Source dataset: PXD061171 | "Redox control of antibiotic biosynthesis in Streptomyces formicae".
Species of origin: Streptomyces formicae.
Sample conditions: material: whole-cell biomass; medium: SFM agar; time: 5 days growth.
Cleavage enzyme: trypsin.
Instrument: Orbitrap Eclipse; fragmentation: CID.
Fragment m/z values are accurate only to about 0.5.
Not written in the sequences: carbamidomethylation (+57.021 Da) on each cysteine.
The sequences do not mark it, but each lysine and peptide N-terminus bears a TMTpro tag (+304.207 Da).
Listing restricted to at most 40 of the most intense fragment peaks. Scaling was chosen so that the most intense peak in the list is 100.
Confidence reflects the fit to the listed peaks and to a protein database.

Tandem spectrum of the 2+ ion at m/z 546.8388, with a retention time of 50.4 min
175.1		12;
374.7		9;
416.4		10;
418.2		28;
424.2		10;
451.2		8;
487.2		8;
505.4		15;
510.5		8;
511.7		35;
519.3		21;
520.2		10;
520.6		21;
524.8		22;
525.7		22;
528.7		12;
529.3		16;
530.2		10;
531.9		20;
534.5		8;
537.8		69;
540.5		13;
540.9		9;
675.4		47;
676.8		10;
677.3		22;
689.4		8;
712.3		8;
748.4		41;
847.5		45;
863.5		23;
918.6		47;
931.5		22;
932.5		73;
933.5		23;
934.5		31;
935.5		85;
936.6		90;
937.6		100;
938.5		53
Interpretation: LSTAAVAR
How sure: very strong, 99%
Mods: only the fixed ones | Matched intensity: 31% | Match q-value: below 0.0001 | From protein: Transcription regulator [contains diacylglycerol kinase catalytic domain] (KY5_5369c, A0A291QFT3) | Protein's organism: Streptomyces formicae | Order not shown by the fragments: none
Ions assigned: y1 175.1, y4 416.4, b1 418.2, y5 487.2, b2 505.4, precursor-H2O++ 537.8, y7 675.4, b4 677.3, b5 748.4, b6 847.5, b7 918.6